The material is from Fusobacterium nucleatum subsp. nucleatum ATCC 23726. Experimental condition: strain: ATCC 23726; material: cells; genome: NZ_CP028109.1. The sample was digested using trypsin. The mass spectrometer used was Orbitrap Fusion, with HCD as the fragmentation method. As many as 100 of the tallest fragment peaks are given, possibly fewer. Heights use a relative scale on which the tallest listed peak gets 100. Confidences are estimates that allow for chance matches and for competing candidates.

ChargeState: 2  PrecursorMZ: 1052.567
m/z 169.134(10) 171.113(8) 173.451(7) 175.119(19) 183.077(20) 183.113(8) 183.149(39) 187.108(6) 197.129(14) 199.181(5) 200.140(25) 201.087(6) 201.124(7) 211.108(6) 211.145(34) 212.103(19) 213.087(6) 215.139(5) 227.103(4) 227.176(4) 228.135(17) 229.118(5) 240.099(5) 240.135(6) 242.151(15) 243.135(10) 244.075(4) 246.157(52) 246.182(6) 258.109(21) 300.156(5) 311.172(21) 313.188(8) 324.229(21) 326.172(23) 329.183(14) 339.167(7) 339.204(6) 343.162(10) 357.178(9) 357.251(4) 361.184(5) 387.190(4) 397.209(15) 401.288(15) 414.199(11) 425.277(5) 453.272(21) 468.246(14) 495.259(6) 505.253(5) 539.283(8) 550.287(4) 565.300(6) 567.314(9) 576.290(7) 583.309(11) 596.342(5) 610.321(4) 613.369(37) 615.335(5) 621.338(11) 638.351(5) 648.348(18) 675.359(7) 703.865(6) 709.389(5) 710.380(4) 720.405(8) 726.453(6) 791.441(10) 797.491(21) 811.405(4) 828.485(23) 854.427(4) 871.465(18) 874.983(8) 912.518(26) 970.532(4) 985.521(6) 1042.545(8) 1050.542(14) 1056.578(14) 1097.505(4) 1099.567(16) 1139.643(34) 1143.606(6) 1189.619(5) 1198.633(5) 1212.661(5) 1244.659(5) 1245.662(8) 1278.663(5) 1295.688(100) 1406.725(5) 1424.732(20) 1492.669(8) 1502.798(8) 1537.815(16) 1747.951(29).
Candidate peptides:
  EAGVPILEPVGGH(cam)AVFLDAR (prob. 75%)
  something unlisted (prob. 25%)
Marked peaks:
y1	175.119
b2-H2O	183.077
b2	201.087
int. AGV	228.135
b3-H2O	240.099
y2	246.157
b3	258.109
int. LDA	300.156
int. PVGG	311.172
int. PIL	324.229
int. EPV	326.172
a4	329.183
b4-H2O	339.167
b4	357.178
y3	361.184
int. PILE	453.272
int. PVGGH(cam)	505.253
y10^2	550.287
b6	567.314
int. PVGGH(cam)A	576.290
y5	621.338
y12^2	648.348
y13-H2O^2	703.865
y6	720.405
y7	791.441
y8	985.521
y9	1042.545
y10	1099.567
y11	1198.633
y12-NH3	1278.663
y12	1295.688
y13-H2O	1406.725
y13	1424.732
y14	1537.815
y16	1747.951